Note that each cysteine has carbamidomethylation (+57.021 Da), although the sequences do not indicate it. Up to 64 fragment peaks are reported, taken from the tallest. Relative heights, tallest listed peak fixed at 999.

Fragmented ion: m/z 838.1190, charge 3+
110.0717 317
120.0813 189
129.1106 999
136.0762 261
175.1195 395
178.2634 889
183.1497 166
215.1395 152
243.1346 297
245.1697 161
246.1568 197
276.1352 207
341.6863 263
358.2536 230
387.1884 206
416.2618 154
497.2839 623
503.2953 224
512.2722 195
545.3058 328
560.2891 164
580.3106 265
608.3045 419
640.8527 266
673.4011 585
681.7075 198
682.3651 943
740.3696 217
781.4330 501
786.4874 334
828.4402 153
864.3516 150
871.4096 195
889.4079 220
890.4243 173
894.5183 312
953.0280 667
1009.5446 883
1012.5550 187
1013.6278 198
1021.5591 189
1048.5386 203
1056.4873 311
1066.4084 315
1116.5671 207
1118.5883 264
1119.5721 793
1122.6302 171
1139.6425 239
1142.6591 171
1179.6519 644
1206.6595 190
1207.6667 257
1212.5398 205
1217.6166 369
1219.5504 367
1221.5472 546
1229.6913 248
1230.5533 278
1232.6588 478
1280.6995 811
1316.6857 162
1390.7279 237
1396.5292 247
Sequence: LQ(+0.98)VEHPITEAITGIDLVHEQIR
Confidence: secure
Modifications: deamidation on Q2
Elemental formula: C111H182N30O36
Monoisotopic mass: 2511.3333 Da
Error: +0.7 ppm
Intensity explained: 50%
Bonds covered: 15 of 21
Protein match: Biotin carboxylase (accCch, Q2K926)
Position in protein: 292-313
Taxon: Rhizobium etli
Measured neutral mass: 2511.335 Da
Ion assignments:
175.1195 y1+
416.2618 y3+
545.3058 y4+
682.3651 y5+
341.6863 y5++
781.4330 y6+
894.5183 y7+
1009.5446 y8+
1122.6302 y9+
1179.6519 y10+
1280.6995 y11+
640.8527 y11++
953.0280 y17++
1021.5591 y18++
243.1346 b2+
608.3045 b5+
1048.5386 b9+
1119.5721 b10+
560.2891 b10++
1232.6588 b11+
1390.7279 b13+
1012.5550 y18-H2O++
1316.6857 b12-NH3+
215.1395 a2+
580.3106 a5+
387.1884 internal TGID
512.2722 internal PITEA
110.0717 imm. H

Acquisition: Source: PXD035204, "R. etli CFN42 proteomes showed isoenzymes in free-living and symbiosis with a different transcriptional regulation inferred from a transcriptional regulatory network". Source organism: Rhizobium etli CFN 42. Sample details: strain: CFN42; material: free-living cells; setting: free-living culture; time: 6 h growth; medium: minimal medium with ammonium chloride and succinate. Digestion enzyme: trypsin. Spectra from LTQ, fragmentation method HCD.